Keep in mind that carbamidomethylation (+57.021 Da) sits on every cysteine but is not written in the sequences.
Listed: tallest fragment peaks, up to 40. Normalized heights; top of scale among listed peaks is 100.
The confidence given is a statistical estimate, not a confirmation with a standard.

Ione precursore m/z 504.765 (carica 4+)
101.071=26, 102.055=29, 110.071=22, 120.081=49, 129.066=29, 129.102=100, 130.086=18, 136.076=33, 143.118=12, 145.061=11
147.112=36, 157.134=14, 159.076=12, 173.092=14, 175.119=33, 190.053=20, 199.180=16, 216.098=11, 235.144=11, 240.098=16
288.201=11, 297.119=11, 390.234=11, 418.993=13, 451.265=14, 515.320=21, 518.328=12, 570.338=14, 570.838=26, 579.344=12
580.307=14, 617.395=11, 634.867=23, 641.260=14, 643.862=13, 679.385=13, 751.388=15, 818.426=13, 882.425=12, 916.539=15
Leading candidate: AGSGAGGGGSAEQLDALVKKDK [almost certain]
Modified residues: none
Elemental formula: C83H142N26O32
Calculated mass: 2015.0283 Da
Share of listed intensity explained: 54%
Cleavages seen: 11 of 21
Source protein: Glutaredoxin-related protein 5, mitochondrial (GLRX5, Q86SX6)
Protein positions: 32-53
Observed mass: 2015.031 Da
Order taken from the database: A1-G2, G4-S10, D15-L17, K20-D21
Identified fragments: 147.112 y1, 390.234 y3, 518.328 y4, 617.395 y5, 916.539 y8, 515.320 y9++, 579.344 y10++, 643.862 y11++, 679.385 y12++, 129.066 b2, 216.098 b3, 129.102 y1-H2O, 130.086 y1-NH3, 570.338 y10-H2O++, 570.838 y10-NH3++, 634.867 y11-H2O++, 641.260 b10-H2O, 101.071 a2, 102.055 immonium E

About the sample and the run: The sample was sourced from Homo sapiens. The sample: strain: primary erythroid progenitor (CFU-E) cells; material: whole cell lysate; clinical group: healthy donor; treatment: unstimulated, growth factor deprived; method: label-free LC-MS/MS, Q Exactive. The spectra were recorded with HCD fragmentation.